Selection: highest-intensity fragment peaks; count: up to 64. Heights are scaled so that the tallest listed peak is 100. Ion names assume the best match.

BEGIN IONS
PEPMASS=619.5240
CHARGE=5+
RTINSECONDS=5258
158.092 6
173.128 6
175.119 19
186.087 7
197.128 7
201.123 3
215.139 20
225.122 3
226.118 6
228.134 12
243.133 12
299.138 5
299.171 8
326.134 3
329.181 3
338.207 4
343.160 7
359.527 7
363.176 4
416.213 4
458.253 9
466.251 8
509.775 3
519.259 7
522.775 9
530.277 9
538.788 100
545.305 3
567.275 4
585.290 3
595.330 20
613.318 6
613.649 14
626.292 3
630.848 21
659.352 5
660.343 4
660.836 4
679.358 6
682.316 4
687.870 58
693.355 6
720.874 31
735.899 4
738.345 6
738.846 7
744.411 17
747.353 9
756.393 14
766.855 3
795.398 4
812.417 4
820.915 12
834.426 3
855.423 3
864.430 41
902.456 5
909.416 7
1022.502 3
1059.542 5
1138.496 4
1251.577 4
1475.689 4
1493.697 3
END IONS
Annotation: y1+ +R (175.119), y4+ +PGH (466.251), y9++ (538.788), y9+++ (359.527), y10++ +L (595.330), y11++ +A (630.848), y12++ +N (687.870), y13++ +I (744.411), b2+ +EI (243.133), b5+ +IND (585.290), b13+ (1493.697), b13++ (747.353), y1-NH3+ (158.092), y7-NH3+ (834.426), y9-NH3+ (1059.542), y9-NH3++ (530.277), y12-NH3++ (679.358), y13-NH3++ (735.899), b2-H2O+ (225.122), b3-H2O+ (338.207), b5-H2O+ (567.275), b13-H2O+ (1475.689), b13-H2O++ (738.345), b13-NH3++ (738.846), a2+ (215.139), internal QG (186.087), internal PQ (226.118), internal IN (228.134), internal QGL (299.171), internal IND (343.160), internal PQH (363.176)
Hits: {"EIINDPQHPYTQGLINALPQQTRPGHR": "probable, 90%"}
Formula: C135H213N43O41; Calculated mass: 3092.5904 Da; Error: -2.2 ppm; Explained intensity: 62%; Bond coverage: 10 of 26; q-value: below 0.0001; From protein: Oligopeptide/dipeptide ABC transporter, ATP-binding protein (SPO3777, Q5LLY8); Species: Ruegeria pomeroyi; Residues the ladder does not order: E1-I2, I3-D5, P6-G13, P19-R23, P24-H26

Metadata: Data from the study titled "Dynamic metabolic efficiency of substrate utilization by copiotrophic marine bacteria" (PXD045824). The study's record names Alteromonas macleodii and Ruegeria pomeroyi DSS-3. Sample conditions: strain: DSS-3; material: cells; medium: acetate. Protein cleavage by trypsin. Data were collected on Orbitrap Fusion.